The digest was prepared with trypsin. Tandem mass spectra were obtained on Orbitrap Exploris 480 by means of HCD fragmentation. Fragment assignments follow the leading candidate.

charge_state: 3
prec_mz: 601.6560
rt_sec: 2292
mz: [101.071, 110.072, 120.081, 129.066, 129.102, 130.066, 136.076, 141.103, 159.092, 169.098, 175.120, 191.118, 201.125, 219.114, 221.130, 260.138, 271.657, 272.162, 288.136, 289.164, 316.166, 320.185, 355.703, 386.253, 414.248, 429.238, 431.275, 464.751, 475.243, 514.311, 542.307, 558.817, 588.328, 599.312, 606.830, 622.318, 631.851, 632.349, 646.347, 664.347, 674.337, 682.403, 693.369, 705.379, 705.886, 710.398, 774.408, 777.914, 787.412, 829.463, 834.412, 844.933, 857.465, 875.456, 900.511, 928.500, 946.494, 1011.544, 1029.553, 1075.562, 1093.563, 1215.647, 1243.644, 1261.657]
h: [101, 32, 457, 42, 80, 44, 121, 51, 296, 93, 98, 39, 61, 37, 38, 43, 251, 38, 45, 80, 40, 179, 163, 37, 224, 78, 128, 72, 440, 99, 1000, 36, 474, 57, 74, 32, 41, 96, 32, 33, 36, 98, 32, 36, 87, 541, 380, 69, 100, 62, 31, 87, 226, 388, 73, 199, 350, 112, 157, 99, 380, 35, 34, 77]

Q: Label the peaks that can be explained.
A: 175.12 -> y1, 289.16 -> y2, 475.24 -> y3, 588.33 -> y4, 774.41 -> y5, 875.46 -> y6, 946.49 -> y7, 1093.56 -> y8, 1261.66 -> y10, 414.25 -> b4, 542.31 -> b5, 271.66 -> b5 2+, 320.19 -> b6 2+, 710.40 -> b7, 355.70 -> b7 2+, 857.47 -> b8, 429.24 -> b8 2+, 928.50 -> b9, 464.75 -> b9 2+, 1029.55 -> b10, 1075.56 -> y8-H2O, 1243.64 -> y10-H2O, 693.37 -> b7-NH3, 1011.54 -> b10-H2O, 599.31 -> b11-H2O 2+, 386.25 -> a4, 514.31 -> a5, 682.40 -> a7, 900.51 -> a9, 141.10 -> int PA-CO, 169.10 -> int PA, 191.12 -> int AF-CO, 201.13 -> int SI, 219.11 -> int AF, 260.14 -> int TW-CO, 288.14 -> int TW, 316.17 -> int PAF, 674.34 -> int PAFATW, 101.07 -> imm Q, 120.08 -> imm F, 159.09 -> imm W

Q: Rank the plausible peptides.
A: RGSIQPAFATWLWNR (very high)

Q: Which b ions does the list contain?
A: b4, b5, b6, b7, b8, b9 and b10.